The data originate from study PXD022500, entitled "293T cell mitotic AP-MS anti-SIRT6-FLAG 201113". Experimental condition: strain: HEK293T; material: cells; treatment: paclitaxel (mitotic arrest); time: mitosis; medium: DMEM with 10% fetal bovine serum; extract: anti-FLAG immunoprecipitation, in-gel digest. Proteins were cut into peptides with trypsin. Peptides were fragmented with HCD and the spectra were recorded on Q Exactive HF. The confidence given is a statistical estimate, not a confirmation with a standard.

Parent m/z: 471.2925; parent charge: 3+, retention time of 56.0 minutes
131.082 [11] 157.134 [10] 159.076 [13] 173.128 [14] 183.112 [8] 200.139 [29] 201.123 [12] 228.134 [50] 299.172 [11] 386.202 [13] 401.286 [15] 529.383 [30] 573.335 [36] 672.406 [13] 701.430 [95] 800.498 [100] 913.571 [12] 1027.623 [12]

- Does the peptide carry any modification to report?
  No modification to report.

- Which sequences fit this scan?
  #1 ISALNIVGDLLRK (99%)

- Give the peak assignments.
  {"131.082": "int SA-CO", "159.076": "int SA", "173.128": "a2", "183.112": "b2-H2O", "200.139": "y3-NH3²⁺", "201.123": "b2", "228.134": "int LN", "299.172": "int ALN", "386.202": "int SALN", "529.383": "y4", "701.430": "y6", "800.498": "y7", "1027.623": "y9"}

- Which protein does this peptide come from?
  Nuclear distribution protein nudE homolog 1 (NDE1, Q9NXR1), residues 251 to 263; the same sequence is also encoded elsewhere (other genes: 1).

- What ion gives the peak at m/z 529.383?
  Ion y4 is the peak at m/z 529.383: the last 4 residues (LLRK), charge 1+.

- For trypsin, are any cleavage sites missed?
  n = 1; after R12.

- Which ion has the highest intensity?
  Peak at m/z 800.498, assigned y7: the last 7 residues (VGDLLRK), charge 1+.